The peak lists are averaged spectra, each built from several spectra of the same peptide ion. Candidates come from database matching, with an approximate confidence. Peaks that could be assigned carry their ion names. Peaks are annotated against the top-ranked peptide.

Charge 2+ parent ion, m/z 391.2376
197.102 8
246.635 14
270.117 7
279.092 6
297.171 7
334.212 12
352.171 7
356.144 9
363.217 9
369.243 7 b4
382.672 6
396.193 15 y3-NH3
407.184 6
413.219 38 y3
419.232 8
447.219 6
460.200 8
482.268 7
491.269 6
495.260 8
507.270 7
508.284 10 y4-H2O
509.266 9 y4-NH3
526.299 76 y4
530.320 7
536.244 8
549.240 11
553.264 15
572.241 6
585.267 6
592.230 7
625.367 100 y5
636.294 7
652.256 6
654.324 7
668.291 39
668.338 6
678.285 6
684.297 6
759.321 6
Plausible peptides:
  GVVLTHR (good)
Chemical formula: C34H60N12O9
Theoretical neutral mass: 780.4606 Da
Share of listed intensity explained: 47%
Bond coverage: 3 of 6
Order not fixed by the main ion series: G1-V2, T5-R7

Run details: Sample origin: Zea mays. Method used for fragmentation: CID.